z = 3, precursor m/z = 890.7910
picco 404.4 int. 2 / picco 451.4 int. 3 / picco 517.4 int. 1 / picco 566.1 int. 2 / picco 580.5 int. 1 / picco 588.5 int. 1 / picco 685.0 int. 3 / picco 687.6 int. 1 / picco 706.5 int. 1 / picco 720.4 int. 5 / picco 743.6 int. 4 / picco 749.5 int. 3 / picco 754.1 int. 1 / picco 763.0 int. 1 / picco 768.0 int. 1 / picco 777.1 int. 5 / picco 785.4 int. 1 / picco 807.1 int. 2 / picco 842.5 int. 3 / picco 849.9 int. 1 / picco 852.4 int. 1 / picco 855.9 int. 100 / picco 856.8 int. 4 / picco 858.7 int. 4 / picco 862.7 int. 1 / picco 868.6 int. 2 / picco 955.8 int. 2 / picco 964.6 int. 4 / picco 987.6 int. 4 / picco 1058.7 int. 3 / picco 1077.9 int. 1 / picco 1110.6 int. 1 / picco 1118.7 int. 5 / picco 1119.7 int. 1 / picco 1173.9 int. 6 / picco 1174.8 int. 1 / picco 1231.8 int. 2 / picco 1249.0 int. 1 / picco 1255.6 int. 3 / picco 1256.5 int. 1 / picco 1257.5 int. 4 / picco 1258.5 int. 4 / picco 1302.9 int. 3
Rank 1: [TMTpro]-VLAVNQEN[Deamidated]EHLMEDYEK[TMTpro]
Posterior probability: 0.95
Modified residues: a TMTpro tag on the N-terminus, deamidation on N8 and a TMTpro tag on K17
Precursor mass error: +0.3 ppm
Cleavages seen: 9 of 16
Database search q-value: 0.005
Taxon: Homo sapiens
Measured neutral mass: 2669.351 Da
Order taken from the database: L2-E7, Y15-K17
Assigned peaks: 743.6 is y3; 858.7 is y4; 987.6 is y5; 1118.7 is y6; 1231.8 is y7; 685.0 is y8++; 749.5 is y9++; 807.1 is y10++; 404.4 is b1; 1058.7 is b7; 1173.9 is b8; 1302.9 is b9; 720.4 is b10++; 777.1 is b11++; 842.5 is b12++; 964.6 is b14++; 1119.7 is y6 M+1; 1174.8 is b8 M+1

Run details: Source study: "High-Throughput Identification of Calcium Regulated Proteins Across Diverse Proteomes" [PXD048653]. Species of origin: Homo sapiens. Sample conditions: strain: HEK293T; material: cell lysate, soluble fraction after heating; treatment: thermal gradient 42-62 °C (PISA). Enzyme used for proteolysis: trypsin. Fragmentation was carried out by CID, with Orbitrap Eclipse as the instrument. Fragments were measured at unit resolution, so match them within 0.5 m/z.